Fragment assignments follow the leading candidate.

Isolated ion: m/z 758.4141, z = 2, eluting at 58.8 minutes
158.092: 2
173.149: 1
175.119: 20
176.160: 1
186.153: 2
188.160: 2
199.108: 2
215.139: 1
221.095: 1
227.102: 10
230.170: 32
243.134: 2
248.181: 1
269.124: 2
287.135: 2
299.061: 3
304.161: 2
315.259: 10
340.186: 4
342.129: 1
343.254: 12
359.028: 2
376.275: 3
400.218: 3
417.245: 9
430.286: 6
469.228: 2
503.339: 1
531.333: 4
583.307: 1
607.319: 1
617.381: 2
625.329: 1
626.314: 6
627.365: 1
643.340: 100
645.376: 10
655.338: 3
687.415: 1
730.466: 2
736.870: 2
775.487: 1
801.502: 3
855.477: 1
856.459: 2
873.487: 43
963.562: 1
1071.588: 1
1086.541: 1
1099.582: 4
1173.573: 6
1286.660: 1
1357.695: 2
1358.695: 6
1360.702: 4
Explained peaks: y1 = 175.119 | y2 = 304.161 | y3 = 417.245 | y5 = 643.340 | y9 = 1086.541 | y10 = 1173.573 | b1 = 343.254 | b2 = 430.286 | b3 = 531.333 | b4 = 645.376 | b6 = 873.487 | b8 = 1099.582 | y1-NH3 = 158.092 | y2-NH3 = 287.135 | y3-NH3 = 400.218 | y5-H2O = 625.329 | y5-NH3 = 626.314 | b4-H2O = 627.365 | b6-H2O = 855.477 | b6-NH3 = 856.459 | a1 = 315.259 | a3 = 503.339 | a4 = 617.381 | a8 = 1071.588 | int PE-CO = 199.108 | int EI-CO = 215.139 | int PE = 227.102 | int EI = 243.134 | int PEI = 340.186 | int DPE = 342.129 | int PEIE = 469.228 | cleaved tag = 230.170
Putative peptide: [+229.1629]-ISTNLDPEIER
Estimated confidence: 99%
Molecular formula: C62[13C]4H111N16[15N]O23
Mass error: -0.4 ppm
Intensity explained: 86%
Bond coverage: 8 of 10
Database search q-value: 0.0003
Measured neutral mass: 1514.814 Da
Residues the ladder does not order: L5-D6, P7-E8

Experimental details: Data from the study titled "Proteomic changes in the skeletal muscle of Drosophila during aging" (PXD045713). Sample source (organism): Drosophila melanogaster. Conditions of this sample: run type: fraction series; strain: w1118; material: thorax (skeletal muscle), male; mixed conditions: age 1 week and 8 weeks; fraction: 10. Digested with trypsin. Note that the data were acquired on Orbitrap Fusion with HCD fragmentation.